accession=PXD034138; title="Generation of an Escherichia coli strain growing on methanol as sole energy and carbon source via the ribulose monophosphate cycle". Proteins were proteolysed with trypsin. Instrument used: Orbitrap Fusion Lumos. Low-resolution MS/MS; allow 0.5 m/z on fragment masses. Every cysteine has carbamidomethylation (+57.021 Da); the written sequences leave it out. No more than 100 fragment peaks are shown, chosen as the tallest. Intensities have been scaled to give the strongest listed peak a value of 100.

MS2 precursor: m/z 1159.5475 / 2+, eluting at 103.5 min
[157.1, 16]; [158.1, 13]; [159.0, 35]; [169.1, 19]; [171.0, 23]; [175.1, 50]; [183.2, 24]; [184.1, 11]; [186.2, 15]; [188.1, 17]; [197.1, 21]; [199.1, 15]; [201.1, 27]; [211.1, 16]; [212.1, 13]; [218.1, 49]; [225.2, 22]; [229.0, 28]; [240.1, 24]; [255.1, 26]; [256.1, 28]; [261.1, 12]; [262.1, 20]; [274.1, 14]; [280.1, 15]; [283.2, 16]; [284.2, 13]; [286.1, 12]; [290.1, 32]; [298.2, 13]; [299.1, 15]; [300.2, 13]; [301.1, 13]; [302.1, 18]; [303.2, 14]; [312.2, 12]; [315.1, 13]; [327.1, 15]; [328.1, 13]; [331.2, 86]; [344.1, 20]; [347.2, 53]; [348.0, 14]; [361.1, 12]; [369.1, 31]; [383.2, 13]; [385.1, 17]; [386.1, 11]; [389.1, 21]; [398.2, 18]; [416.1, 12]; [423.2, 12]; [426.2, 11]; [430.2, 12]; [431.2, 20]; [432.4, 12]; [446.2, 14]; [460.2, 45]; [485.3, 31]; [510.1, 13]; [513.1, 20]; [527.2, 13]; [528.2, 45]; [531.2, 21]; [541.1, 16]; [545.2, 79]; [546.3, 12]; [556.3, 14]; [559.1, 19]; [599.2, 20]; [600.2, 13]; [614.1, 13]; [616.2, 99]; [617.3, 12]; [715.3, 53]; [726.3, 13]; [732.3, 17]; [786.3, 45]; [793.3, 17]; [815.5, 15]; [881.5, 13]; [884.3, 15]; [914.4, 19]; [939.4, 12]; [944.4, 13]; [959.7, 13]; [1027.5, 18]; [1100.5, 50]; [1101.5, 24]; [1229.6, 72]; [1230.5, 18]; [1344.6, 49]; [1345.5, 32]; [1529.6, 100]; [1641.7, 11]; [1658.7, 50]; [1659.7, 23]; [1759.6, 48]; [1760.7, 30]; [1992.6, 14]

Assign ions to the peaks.
175.1  y1+ +R
361.1  y2+ +W
545.2  y4+ +PS
616.2  y5+ +A
715.3  y6+ +V
786.3  y7+ +A
914.4  y8+ +Q
1100.5  y9+ +W
1229.6  y10+ +E
1344.6  y11+ +D
1529.6  y13+ +GK
1658.7  y14+ +E
1759.6  y15+ +T
171.0  b2+ +LG
331.2  b3+ +C
460.2  b4+ +E
559.1  b5+ +V
157.1  y1-H2O+
344.1  y2-NH3+
431.2  y3-NH3+
527.2  y4-H2O+
528.2  y4-NH3+
599.2  y5-NH3+
1641.7  y14-NH3+
541.1  b5-H2O+
531.2  a5+
159.0  imm W
546.3  y4+ M+1
617.3  y5+ M+1
1101.5  y9+ M+1
1230.5  y10+ M+1
1345.5  y11+ M+1
1659.7  y14+ M+1
1760.7  y15+ M+1

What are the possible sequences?
LGCEVTEGKDEWQAVAPSWR (very strong)

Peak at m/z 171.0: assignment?
The ion at m/z 171.0 is b2+, corresponding to the first 2 residues (LG), charge 1+.

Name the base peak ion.
Peak m/z 1529.6 -> y13+: the last 13 residues (GKDEWQAVAPSWR), charge 1+.

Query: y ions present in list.
y1, y2, y4, y5, y6, y7, y8, y9, y10, y11, y13, y14 and y15.

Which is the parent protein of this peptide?
Phenylalanine--tRNA ligase beta subunit (pheT, Q8XE32), residues 433 to 452.